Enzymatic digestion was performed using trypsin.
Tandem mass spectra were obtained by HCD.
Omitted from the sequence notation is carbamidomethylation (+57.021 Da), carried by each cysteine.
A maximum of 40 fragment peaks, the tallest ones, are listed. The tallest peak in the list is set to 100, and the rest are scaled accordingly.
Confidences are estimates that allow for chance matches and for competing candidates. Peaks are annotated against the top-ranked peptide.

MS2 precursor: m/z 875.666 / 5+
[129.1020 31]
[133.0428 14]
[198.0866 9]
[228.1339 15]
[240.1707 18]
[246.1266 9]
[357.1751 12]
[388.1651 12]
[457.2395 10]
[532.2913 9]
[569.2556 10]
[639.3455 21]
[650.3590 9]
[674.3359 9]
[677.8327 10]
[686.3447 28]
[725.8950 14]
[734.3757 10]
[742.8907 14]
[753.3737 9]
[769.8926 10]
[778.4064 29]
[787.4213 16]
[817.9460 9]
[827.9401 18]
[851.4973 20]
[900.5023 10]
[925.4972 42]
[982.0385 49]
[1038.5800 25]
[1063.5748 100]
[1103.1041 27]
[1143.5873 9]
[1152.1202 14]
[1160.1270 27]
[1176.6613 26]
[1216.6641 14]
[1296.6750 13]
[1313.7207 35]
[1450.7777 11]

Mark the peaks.
- 639.35: y5
- 851.50: y7 +VI
- 1063.57: y9 +PD
- 532.29: y9(2+)
- 1176.66: y10 +I
- 1313.72: y11 +H
- 1450.78: y12 +H
- 725.90: y12(2+)
- 817.95: y14(2+) +AL
- 925.50: y16(2+) +TN
- 982.04: y17(2+) +I
- 1038.58: y18(2+) +L
- 1103.10: y19(2+) +E
- 1160.13: y20(2+) +N
- 1216.66: y21(2+) +L
- 1296.68: y22(2+) +C
- 457.24: b4
- 1143.59: b10
- 686.34: b12(2+) +ID
- 742.89: b13(2+) +L
- 778.41: b14(2+) +A
- 827.94: b15(2+) +V
- 677.83: b12-17(2+)
- 734.38: b13-17(2+)
- 769.89: b14-17(2+)
- 228.13: internal NI
- 357.18: internal ENI
- 388.17: internal VQC
- 569.26: internal PENID
- 133.04: C(cam) immonium

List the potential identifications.
(carb)-KLGDFAKPENIDLAVQCLNELITNALHHIPDVITYLSR (0.99)

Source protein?
Squalene synthase (FDFT1, P37268), residues 242 to 279.

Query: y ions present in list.
y5, y7, y9, y10, y11, y12, y14, y16, y17, y18, y19, y20, y21 and y22.